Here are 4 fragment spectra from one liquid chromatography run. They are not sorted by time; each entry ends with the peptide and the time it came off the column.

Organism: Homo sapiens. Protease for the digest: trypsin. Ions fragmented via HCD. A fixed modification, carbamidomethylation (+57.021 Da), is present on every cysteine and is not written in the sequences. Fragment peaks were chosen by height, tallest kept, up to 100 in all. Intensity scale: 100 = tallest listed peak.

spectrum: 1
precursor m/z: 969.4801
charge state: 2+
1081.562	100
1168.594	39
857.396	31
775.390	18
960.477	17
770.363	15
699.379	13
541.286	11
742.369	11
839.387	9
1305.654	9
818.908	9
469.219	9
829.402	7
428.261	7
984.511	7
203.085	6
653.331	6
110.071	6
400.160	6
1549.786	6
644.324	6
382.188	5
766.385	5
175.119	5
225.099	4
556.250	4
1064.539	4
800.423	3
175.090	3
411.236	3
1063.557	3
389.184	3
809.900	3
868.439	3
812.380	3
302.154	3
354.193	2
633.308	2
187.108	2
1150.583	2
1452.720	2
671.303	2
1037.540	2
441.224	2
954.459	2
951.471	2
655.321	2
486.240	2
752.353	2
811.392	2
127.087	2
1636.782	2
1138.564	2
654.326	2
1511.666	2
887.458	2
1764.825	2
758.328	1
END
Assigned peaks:
y1 +R: 175.119
y4 +PGV: 428.261
y7 +PSS: 699.379
y8 +T: 800.423
y9 +S: 887.458
y10 +P: 984.511
y11 +P: 1081.562
y11^2: 541.286
y12 +S: 1168.594
y13 +H: 1305.654
y13^2: 653.331
y14 +F: 1452.720
y15 +P: 1549.786
y15^2: 775.390
y16^2 +S: 818.908
y17^2 +V: 868.439
b2 +AM: 203.085
b3 +V: 302.154
b4 +S: 389.184
b5 +P: 486.240
b6 +F: 633.308
b7 +H: 770.363
b8 +S: 857.396
b9 +P: 954.459
y4-NH3: 411.236
y11-H2O: 1063.557
y11-NH3: 1064.539
y12-H2O: 1150.583
y13-H2O^2: 644.324
y15-H2O^2: 766.385
y16-H2O^2: 809.900
b7-H2O: 752.353
b8-H2O: 839.387
a2: 175.090
a7: 742.369
a8: 829.402
prec-H2O^2: 960.477
internal VS: 187.108
internal HS: 225.099
internal PFH: 382.188
internal SPFH: 469.219
imm(H): 110.071
Likeliest peptide: AMVSPFHSPPSTPSSPGVR
P(correct): 99%
Eluted at 37.5 min

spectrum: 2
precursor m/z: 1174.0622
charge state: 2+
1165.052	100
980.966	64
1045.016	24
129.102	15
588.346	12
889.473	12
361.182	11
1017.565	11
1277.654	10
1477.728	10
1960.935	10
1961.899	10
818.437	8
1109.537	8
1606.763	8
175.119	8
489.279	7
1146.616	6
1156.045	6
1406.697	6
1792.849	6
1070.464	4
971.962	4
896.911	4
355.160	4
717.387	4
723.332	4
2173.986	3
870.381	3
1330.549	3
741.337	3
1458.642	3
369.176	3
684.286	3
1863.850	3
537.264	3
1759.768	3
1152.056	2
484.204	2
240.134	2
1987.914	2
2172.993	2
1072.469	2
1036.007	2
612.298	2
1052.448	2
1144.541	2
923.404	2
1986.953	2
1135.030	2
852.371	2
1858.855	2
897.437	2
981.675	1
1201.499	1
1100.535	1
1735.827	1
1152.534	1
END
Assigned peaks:
y1 +R: 175.119
y3 +GE: 361.182
y4 +K: 489.279
y5 +V: 588.346
y6 +E: 717.387
y7 +T: 818.437
y8 +A: 889.473
y9 +K: 1017.565
y10 +E: 1146.616
y11 +M: 1277.654
y12 +E: 1406.697
y13 +A: 1477.728
y14 +E: 1606.763
y15 +E: 1735.827
y16 +G: 1792.849
y16^2: 896.911
y17 +A: 1863.850
y18 +P: 1960.935
y18^2: 980.966
y19^2 +K: 1045.016
y20^2 +E: 1109.537
b6: 612.298
b7 +E: 741.337
b8 +E: 870.381
b10 +AE: 1070.464
b11 +M: 1201.499
b12 +E: 1330.549
b13 +K: 1458.642
b16 +ATE: 1759.768
b17 +V: 1858.855
b18 +K: 1986.953
b20 +GE: 2172.993
y18-H2O^2: 971.962
y19-H2O^2: 1036.007
y20-H2O^2: 1100.535
b3-H2O: 369.176
b5-H2O: 537.264
b7-H2O: 723.332
b8-H2O: 852.371
b9-H2O: 923.404
b10-H2O: 1052.448
prec-H2O^2: 1165.052
internal PAGE: 355.160
internal PAGEE: 484.204
b20 iso1: 2173.986
Likeliest peptide: EEKPAGEEAEMEKATEVKGER
P(correct): 99%
Eluted at 30.1 min

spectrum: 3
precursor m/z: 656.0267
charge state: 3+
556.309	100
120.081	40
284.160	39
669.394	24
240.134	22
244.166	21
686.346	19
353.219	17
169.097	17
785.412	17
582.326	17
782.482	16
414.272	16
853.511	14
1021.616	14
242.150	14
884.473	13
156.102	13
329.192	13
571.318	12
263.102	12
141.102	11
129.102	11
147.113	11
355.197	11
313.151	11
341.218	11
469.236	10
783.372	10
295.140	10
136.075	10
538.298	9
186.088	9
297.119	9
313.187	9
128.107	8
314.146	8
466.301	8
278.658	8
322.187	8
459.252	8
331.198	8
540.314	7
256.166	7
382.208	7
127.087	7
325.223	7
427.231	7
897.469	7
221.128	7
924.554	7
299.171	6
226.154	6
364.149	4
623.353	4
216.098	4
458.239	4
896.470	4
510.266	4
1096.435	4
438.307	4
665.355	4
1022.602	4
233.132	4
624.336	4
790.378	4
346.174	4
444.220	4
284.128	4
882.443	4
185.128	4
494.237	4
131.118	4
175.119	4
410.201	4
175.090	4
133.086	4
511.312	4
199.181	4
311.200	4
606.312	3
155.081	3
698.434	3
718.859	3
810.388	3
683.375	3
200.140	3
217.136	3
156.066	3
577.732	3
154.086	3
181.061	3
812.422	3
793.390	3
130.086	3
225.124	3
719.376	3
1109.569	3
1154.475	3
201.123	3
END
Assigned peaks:
y1 +K: 147.113
y2 +P: 244.166
y3 +S: 331.198
y5 +GA: 459.252
y6 +P: 556.309
y6^2: 278.658
y7 +L: 669.394
y8 +L: 782.482
y9 +A: 853.511
y10 +A: 924.554
y11 +P: 1021.616
y11^2: 511.312
b1 +[+42.0106]-L: 156.102
b2 +Q: 284.160
b3 +A: 355.197
b4 +N: 469.236
b5 +L: 582.326
b6 +T: 683.375
y1-H2O: 129.102
y1-NH3: 130.086
y2-H2O: 226.154
y3-H2O: 313.187
y5-H2O^2: 221.128
y6-H2O: 538.298
y18-NH3^2: 897.469
b6-H2O: 665.355
b7-H2O: 812.422
a1: 128.107
a2: 256.166
internal PG-CO: 127.087
internal PA-CO: 141.102
internal PG: 155.081
internal PA: 169.097
internal AL: 185.128
internal AN: 186.088
internal GAS: 216.098
internal PAA: 240.134
internal FD: 263.102
internal ANL: 299.171
internal PGAS: 313.151
internal QAN: 314.146
internal PAAL: 353.219
internal TFD: 364.149
internal PGASP: 410.201
internal QANL: 427.231
internal PAALL: 466.301
imm(F): 120.081
Likeliest peptide: [+42.0106]-LQANLTFDPAALLPGASPK
P(correct): 99%
Eluted at 60.4 min

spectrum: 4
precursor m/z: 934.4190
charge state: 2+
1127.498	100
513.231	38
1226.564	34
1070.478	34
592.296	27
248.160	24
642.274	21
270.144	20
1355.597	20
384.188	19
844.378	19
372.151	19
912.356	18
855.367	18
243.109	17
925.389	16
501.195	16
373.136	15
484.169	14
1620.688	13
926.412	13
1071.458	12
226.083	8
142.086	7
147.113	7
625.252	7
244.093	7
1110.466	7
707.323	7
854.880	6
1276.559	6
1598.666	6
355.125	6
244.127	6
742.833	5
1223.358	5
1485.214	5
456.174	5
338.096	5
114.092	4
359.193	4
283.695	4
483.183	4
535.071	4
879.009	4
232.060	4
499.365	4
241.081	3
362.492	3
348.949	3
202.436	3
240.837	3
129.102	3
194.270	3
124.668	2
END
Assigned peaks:
y1 +K: 147.113
y2 +T: 248.160
y5 +SQE: 592.296
y6 +D: 707.323
y7 +H: 844.378
y9 +PE: 1070.478
y10 +G: 1127.498
y11 +V: 1226.564
y12 +E: 1355.597
y13^2 +E: 742.833
b1 +[+42.0106]-V: 142.086
b2 +Q: 270.144
b3 +N: 384.188
b4 +E: 513.231
b5 +E: 642.274
b11: 1276.559
b14 +SQE: 1620.688
y1-H2O: 129.102
y3-H2O: 359.193
y10-NH3: 1110.466
y15-H2O^2: 854.880
y15-NH3^2: 855.367
b5-NH3: 625.252
a1: 114.092
internal NE-H2O: 226.083
internal QN: 243.109
internal NE: 244.093
internal NEE-H2O: 355.125
internal QNE: 372.151
internal NEE: 373.136
internal QNEE: 501.195
Likeliest peptide: [+42.0106]-VQNEEVGPEHDSQETK
P(correct): 99%
Eluted at 28.3 min